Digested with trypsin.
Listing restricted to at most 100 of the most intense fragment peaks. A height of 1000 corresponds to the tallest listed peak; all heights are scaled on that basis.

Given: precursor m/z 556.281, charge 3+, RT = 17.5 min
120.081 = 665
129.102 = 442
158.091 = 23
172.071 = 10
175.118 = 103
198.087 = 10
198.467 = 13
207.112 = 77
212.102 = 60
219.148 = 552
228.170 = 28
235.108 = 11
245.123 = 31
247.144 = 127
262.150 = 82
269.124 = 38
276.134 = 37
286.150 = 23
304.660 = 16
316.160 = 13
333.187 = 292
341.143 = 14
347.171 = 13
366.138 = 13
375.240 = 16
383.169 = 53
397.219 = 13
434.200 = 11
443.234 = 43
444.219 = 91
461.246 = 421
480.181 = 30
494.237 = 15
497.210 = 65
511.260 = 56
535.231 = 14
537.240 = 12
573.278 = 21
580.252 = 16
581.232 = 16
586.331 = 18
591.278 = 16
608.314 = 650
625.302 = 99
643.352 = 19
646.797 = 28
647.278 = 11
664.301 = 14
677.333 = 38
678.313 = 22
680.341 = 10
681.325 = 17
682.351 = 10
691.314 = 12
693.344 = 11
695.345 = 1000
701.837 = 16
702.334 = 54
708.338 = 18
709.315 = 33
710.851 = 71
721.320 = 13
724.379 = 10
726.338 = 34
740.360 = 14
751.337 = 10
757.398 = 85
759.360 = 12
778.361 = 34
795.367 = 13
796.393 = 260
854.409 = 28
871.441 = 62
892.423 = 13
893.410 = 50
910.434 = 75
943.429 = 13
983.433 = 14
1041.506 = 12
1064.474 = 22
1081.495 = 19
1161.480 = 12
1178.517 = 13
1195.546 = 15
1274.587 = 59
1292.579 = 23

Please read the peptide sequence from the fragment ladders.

Charge 3+ and m/z 556.281 put the neutral mass of the precursor at 1665.821 Da.

y ions read from the C-terminal end; the starting point is water plus a proton (19.018):
y1 175.118: +156.100 = R
y2 262.150: +87.032 = S
y3 333.187: +71.037 = A
y4 461.246: +128.059 = Q
y5 608.314: +147.068 = F
y6 695.345: +87.031 = S
y7 796.393: +101.048 = T
y8 910.434: +114.041 = N
y10 1081.495: +171.061 = a gap consistent with G + N
y11 1195.546: +114.051 = N
Subtract the last y ion from the whole peptide (MH+): 471.28 = unidentified residues

b series, read from the N-terminus, starting from a proton (1.007):
b2 247.144: +246.137 = a gap consistent with F + V
b3 375.240: +128.096 = K
b5 586.331: +211.091 = a gap consistent with N + P
b6 643.352: +57.021 = G
b7 757.398: +114.046 = N
b8 871.441: +114.043 = N

Given the precursor mass, the b ion at 375.240 and the y ion at 1195.546 break bonds that are 97.05 apart: P

So far the sequence reads [246.137]KPNGNNTSFQASR, with masses in place of the unread parts.

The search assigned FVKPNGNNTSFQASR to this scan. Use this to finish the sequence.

FV accounts for the 246.137 gap (calc. 246.137).
Total: 1665.822 Da calculated, 1665.821 Da from the precursor.

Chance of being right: 99%
Peaks accounted for:
y1 +R: 175.12
y2 +S: 262.15
y3 +A: 333.19
y4 +Q: 461.25
y5 +F: 608.31
y5^2+: 304.66
y6 +S: 695.35
y7 +T: 796.39
y8 +N: 910.43
y10 +GN: 1081.50
y11 +N: 1195.55
y12^2+ +P: 646.80
y13^2+ +K: 710.85
b2 +FV: 247.14
b3 +K: 375.24
b5 +PN: 586.33
b6 +G: 643.35
b7 +N: 757.40
b8 +N: 871.44
y1-17: 158.09
y2-17: 245.12
y3-17: 316.16
y4-18: 443.23
y4-17: 444.22
y6-18: 677.33
y6-17: 678.31
y8-18: 892.42
y8-17: 893.41
y10-17: 1064.47
y11-17: 1178.52
y12-18: 1274.59
y13-18^2+: 701.84
y13-17^2+: 702.33
b8-17: 854.41
b10-18: 1041.51
a2: 219.15
int NG: 172.07
int SF-28: 207.11
int PN: 212.10
int VK: 228.17
int SF: 235.11
int PNG: 269.12
int FQ: 276.13
int FQA: 347.17
int PNGN: 383.17
int KPNG: 397.22
int SFQA: 434.20
int PNGNN: 497.21
Imm-F: 120.08